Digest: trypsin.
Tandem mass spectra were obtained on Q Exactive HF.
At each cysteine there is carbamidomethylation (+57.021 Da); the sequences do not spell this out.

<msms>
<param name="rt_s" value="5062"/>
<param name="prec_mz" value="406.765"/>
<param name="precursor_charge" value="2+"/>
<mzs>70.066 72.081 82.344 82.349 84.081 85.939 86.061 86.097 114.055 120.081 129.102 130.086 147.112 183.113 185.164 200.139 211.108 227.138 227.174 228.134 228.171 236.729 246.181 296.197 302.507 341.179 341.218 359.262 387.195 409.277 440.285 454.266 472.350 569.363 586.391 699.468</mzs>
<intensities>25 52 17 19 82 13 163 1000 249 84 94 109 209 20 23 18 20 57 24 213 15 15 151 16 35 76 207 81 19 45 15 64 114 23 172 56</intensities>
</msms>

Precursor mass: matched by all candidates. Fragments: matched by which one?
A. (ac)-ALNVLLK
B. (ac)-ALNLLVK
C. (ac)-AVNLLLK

Candidate B.

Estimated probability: 99%
Fragment matches: 86.097 = imm L/I; 114.055 = b1; 228.134 = int LN; 147.112 = y1; 341.218 = int LNL; 586.391 = y5; 86.061 = a1; 246.181 = y2; 472.350 = y4; 130.086 = y1-NH3; 129.102 = y1-H2O; 84.081 = imm K-NH3; 359.262 = y3; 341.179 = b3; 454.266 = b4; 227.138 = b2; 699.468 = y6; 72.081 = imm V; 227.174 = int LL; 569.363 = y5-NH3; 200.139 = int LN-CO; 228.171 = y2-H2O; 440.285 = int NLLV